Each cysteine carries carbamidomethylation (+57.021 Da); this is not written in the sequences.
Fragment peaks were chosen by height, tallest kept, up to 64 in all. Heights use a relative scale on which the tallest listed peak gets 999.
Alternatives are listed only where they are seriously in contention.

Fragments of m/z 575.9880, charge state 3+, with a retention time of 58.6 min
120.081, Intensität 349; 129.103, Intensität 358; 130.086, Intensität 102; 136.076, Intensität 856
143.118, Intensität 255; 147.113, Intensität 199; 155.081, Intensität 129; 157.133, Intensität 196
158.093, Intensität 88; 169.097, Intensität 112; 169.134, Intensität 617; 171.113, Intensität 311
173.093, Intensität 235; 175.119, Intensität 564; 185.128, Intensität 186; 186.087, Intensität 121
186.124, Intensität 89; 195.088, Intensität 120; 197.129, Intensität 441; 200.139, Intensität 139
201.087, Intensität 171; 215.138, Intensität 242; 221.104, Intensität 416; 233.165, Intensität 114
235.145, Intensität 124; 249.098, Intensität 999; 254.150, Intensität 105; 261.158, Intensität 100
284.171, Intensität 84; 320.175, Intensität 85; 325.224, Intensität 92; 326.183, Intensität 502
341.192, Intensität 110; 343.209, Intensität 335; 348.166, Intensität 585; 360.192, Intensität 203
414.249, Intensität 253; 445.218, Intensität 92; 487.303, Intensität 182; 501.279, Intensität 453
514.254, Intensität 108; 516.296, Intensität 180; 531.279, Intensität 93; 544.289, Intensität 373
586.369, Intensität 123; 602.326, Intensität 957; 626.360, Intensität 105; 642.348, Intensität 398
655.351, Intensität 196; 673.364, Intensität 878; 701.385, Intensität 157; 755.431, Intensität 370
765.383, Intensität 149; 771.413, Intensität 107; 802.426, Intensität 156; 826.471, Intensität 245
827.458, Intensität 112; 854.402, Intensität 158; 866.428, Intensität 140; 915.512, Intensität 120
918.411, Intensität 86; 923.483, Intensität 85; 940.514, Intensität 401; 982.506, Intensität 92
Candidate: KPVTSEIANIATSAPAR
Confidence: 99%
Competing matches: none found
Elemental formula: C74H128N22O25
Theoretical neutral mass: 1724.9421 Da
Mass error: +0.0 ppm
Explained intensity: 36%
Backbone bonds with an ion: 11 of 16
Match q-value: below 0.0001
Protein: Lipoprotein (PMI1172, B4EVV9)
Residues: 30-46
Organism: Proteus mirabilis
Stretches of unproven order: K1-V3, T4-E6, P15-A16
Peaks accounted for: 602.326 (y6), 673.364 (y7), 175.119 (y1), 326.183 (y3-NH3), 501.279 (y5), 940.514 (b9), 642.348 (b6), 755.431 (b7), 343.209 (y3), 414.249 (y4), 826.471 (b8), 655.351 (y7-H2O), 514.254 (int PVTSE), 325.224 (b3), 158.093 (y1-NH3), 923.483 (b9-NH3)

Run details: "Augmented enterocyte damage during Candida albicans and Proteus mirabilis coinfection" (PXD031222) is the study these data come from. Organisms in this study: Candida albicans and Proteus mirabilis HI4320. Sample conditions: strain: HI4320; medium: KBM cell culture medium; treatment: none (unconditioned medium); time: 5 h. For digestion, trypsin was used. Instrument of acquisition: Q Exactive HF.